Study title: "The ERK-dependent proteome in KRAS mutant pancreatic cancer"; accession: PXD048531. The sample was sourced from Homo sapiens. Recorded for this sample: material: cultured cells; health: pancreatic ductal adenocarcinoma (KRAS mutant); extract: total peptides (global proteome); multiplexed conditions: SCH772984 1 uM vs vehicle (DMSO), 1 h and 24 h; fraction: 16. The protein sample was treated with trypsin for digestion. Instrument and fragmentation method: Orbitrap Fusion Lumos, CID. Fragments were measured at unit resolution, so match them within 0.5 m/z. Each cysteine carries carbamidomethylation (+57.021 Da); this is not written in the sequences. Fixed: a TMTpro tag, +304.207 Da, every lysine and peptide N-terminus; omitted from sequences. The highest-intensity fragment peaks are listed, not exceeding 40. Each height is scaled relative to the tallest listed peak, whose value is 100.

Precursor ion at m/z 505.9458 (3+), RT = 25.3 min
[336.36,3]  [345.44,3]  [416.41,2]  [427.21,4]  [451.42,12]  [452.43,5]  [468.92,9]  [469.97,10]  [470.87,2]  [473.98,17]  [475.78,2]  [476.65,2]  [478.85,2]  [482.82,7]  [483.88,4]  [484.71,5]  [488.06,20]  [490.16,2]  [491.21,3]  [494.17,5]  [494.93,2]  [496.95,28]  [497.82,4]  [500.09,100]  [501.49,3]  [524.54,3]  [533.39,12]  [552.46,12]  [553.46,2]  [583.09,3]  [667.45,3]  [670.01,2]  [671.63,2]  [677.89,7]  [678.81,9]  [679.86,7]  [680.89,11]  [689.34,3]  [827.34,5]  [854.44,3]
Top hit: FTNCHTK
Confidence in the match: 99%
Chemical formula: C54[13C]14H108N14[15N]4O18S
Monoisotopic mass: 1514.8161 Da
Mass error: -0.3 ppm
Share of listed intensity explained: 43%
Source protein: Ras GTPase-activating protein-binding protein 1 (G3BP1, Q13283)
Precursor neutral mass: 1514.816 Da
Peak annotations: [(451.42, "y1"), (552.46, "y2"), (345.44, "y3++"), (667.45, "b3"), (473.98, "b5-H2O++ or y5-NH3++"), (500.09, "parent-H2O+++")]